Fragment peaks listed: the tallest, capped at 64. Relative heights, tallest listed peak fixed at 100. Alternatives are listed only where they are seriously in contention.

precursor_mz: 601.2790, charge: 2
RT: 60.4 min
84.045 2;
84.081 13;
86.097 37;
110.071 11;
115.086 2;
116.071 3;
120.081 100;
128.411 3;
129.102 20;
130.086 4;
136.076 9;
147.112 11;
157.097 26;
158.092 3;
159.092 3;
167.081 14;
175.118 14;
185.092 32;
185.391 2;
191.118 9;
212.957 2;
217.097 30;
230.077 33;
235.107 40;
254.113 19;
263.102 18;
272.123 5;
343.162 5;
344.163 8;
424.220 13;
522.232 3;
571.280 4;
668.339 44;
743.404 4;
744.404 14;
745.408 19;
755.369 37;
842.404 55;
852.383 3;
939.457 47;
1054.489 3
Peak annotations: 147.112: y1 +K; 424.220: y4 +GGY; 571.280: y5 +F; 668.339: y6 +P; 755.369: y7 +S; 842.404: y8 +S; 939.457: y9 +P; 1054.489: y10 +D; 263.102: b2 +FD; 129.102: y1-H2O; 130.086: y1-NH3; 235.107: a2; 157.097: int PS-CO; 167.081: int PS-H2O; 185.092: int PS; 254.113: int PSS-H2O; 272.123: int PSS; 522.232: int PFGGY; 84.081: immonium K-NH3; 120.081: immonium F; 136.076: immonium Y
Best match: FDPSSPFGGYK
Confidence: secure
Molecular formula: C57H76N12O17
Calculated mass: 1200.5451 Da
Backbone bonds with an ion: 8 of 10
Protein: Aldehyde dehydrogenase family protein (NMQ05_07535, A0ACD4BA85)
Protein positions: 448-458
Measured neutral mass: 1200.543 Da
Residues whose order the peaks leave open: G8-Y10

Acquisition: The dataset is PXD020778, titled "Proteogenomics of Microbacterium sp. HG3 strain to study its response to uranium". Source species: Microbacterium sp. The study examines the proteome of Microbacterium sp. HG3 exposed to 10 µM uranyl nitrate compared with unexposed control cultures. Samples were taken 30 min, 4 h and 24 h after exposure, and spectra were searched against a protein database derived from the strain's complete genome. Sample details: strain: HG3. enzyme=trypsin. These spectra were measured on Q Exactive HF.